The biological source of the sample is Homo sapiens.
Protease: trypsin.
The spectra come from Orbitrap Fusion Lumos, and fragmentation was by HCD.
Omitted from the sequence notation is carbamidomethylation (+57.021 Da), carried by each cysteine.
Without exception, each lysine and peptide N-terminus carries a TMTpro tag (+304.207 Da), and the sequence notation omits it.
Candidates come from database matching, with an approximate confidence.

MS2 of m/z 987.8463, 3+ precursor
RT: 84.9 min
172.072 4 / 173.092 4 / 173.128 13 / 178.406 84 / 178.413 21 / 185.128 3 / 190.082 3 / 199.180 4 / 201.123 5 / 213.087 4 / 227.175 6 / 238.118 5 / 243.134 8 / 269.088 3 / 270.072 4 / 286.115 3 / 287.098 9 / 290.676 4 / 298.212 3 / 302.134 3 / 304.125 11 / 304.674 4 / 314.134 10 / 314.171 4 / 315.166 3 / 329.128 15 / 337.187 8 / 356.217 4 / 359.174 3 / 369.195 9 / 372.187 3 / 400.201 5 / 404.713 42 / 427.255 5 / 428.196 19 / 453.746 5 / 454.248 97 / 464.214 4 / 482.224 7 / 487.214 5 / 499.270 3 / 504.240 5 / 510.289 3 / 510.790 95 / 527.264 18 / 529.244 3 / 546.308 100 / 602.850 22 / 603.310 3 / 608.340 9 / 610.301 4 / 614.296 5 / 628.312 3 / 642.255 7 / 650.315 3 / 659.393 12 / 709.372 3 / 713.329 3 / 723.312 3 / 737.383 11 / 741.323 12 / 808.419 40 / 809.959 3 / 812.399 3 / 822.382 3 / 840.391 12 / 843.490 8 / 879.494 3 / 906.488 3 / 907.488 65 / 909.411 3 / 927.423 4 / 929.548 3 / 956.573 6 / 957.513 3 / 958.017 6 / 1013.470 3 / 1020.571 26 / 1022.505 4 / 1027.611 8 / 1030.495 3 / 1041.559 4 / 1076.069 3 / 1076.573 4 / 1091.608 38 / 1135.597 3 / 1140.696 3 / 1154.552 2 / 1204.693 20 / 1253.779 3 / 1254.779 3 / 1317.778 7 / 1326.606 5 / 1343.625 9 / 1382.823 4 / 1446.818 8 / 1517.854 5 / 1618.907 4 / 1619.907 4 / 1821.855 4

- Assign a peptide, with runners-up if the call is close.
  M(+15.99)GVEAVIALLEATPDTPACVVSLNGN
Conf.: firm

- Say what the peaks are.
  y(2)-H2O 172.072
y(2) 190.082
y(3)-H2O 286.115
y(3)-NH3 287.098
internal IAL 298.212
internal EAT 302.134
y(3) 304.125
internal TPD 314.134
internal LEA 314.171
internal SLN 315.166
internal PAC 329.128
internal LLE 356.217
internal CVV 359.174
internal SLNG 372.187
internal ALLE 427.255
internal PACV 428.196
internal PDTPA 482.224
y(5)-NH3 487.214
y(5) 504.240
internal PACVV 527.264
y(6) 603.310
b(3) 608.340
internal PACVVS 614.296
internal PDTPAC 642.255
b(4) 737.383
b(5) 808.419
b(6)-CH4SO 843.490
a(6) 879.494
b(6) 907.488
b(7)-CH4SO 956.573
y(10)-NH3 1013.470
b(7) 1020.571
b(8)-CH4SO 1027.611
y(10) 1030.495
b(8) 1091.608
b(9)-CH4SO 1140.696
b(9) 1204.693
b(10)-CH4SO 1253.779
b(10)-CH4SO M+1 1254.779
b(10) 1317.778
y(13)-NH3 1326.606
y(13) 1343.625
b(11)-CH4SO 1382.823
b(11) 1446.818
b(12) 1517.854
b(13) 1618.907
b(13) M+1 1619.907

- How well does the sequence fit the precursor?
  Theoretical m/z = 987.8459, thus error = +0.4 ppm.